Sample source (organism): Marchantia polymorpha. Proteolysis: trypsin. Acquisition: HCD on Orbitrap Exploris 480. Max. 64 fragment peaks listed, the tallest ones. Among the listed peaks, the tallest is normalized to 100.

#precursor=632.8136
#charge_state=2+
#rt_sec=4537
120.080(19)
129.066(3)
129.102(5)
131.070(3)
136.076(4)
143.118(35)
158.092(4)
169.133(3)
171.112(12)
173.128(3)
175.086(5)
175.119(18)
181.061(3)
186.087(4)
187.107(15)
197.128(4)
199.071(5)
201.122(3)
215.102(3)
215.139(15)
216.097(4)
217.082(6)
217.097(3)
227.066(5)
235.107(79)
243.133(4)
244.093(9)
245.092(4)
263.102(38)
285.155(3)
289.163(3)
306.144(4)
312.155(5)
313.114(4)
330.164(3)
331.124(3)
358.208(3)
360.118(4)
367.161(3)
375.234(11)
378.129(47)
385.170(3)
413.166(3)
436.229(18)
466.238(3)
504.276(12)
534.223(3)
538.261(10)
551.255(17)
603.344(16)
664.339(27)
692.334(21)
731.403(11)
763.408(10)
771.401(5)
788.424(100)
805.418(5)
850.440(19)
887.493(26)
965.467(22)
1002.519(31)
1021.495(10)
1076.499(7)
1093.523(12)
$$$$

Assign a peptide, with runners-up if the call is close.
DFDVGQVETVR (prob. 99%)

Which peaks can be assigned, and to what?
y1 at 175.119; y3 at 375.234; y4 at 504.276; y5 at 603.344; y6 at 731.403; y7 at 788.424; y8 at 887.493; y9 at 1002.519; b2 at 263.102; b3 at 378.129; b5 at 534.223; y1-17 at 158.092; y3-17 at 358.208; y7-17 at 771.401; b2-18 at 245.092; b3-18 at 360.118; a2 at 235.107; internal-TV-28 at 173.128; internal-GQ at 186.087; internal-DV-28 at 187.107; internal-TV at 201.122; internal-DV at 215.102; internal-VGQ at 285.155; internal-VET-18 at 312.155; internal-VET at 330.164; Imm-F at 120.080